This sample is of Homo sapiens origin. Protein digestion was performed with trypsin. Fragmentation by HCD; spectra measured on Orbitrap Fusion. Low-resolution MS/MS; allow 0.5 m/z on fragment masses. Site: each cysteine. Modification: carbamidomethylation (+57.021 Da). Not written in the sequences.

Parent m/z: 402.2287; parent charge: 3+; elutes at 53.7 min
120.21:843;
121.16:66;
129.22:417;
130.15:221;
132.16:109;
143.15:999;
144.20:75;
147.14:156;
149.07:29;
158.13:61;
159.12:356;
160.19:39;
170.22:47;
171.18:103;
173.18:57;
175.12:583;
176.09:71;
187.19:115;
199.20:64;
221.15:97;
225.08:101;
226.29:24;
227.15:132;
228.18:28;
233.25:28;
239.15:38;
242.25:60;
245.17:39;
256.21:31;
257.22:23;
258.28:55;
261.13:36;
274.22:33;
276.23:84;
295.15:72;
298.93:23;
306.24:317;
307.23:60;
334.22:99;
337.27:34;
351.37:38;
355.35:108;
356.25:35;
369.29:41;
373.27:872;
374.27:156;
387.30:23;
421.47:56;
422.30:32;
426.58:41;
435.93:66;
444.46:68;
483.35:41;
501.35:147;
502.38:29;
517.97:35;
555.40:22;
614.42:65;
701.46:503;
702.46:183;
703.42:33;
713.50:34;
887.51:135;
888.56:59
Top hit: GLFWSLKPEK
Estimated probability: 0.99
Chemical formula: C59H89N13O14
Monoisotopic mass: 1203.6652 Da
Precursor mass error: -0.8 ppm
Cleavages seen: 8 of 9
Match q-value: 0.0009
Precursor neutral mass: 1203.664 Da
Specificity: one end was not made by the enzyme
Stretches of unproven order: G1-L2
Fragment annotation: {"immonium F": 120.21, "y1-H2O": 129.22, "a2": 143.15, "y1": 147.14, "immonium W": 159.12, "b2": 171.18, "y3^2": 187.19, "y2-H2O": 258.28, "y2": 276.23, "y6^2": 351.37, "y3": 373.27, "y3 iso1": 374.27, "y7^2": 444.46, "y4-H2O": 483.35, "y4": 501.35, "y4 iso1": 502.38, "y8^2": 517.97, "y5": 614.42, "y6": 701.46, "y6 iso1": 702.46, "y7": 887.51, "y7 iso1": 888.56}